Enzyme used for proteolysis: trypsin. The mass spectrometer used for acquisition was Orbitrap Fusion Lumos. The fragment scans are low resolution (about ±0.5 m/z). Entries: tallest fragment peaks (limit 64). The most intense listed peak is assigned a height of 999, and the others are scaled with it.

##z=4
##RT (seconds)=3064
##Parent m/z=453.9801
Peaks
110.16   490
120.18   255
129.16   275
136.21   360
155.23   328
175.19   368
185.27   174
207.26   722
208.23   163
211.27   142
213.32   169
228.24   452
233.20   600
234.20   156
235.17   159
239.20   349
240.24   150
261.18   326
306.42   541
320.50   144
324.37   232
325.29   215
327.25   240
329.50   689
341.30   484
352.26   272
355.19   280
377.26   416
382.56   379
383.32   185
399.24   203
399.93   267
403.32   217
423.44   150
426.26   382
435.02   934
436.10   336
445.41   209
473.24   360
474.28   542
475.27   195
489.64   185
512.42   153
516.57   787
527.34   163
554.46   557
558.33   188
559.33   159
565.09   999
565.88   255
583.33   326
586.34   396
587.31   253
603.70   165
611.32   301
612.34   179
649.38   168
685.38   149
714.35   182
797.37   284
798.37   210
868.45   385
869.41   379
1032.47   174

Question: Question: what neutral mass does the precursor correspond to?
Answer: The value is 1811.891 Da, the product of (m/z − 1.00728) and 4.

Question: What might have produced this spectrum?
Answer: SFTHLVPYAGEHAVER (99%)

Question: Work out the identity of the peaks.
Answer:
ion	m/z
imm(H)	110.16
imm(F)	120.18
imm(Y)	136.21
y_1+	175.19
a_2+	207.26
b_2+	235.17
y_5++	306.42
y_10+++	377.26
y_7++	399.24
y_3+	403.32
y_8++	435.02
b_4+ or b_8++	473.24
y_4+	474.28
y_4+ isotope	475.27
y_9++	516.57
a_5+	558.33
y_10++	565.09
b_5+	586.34
y_5+	611.32
b_6+	685.38
y_7+	797.37
y_8+	868.45

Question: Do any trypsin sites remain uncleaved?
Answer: There are none.

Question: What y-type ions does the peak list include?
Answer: y1, y3, y4, y5, y7, y8, y9 and y10.

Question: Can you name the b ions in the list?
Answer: b2, b5 and b6.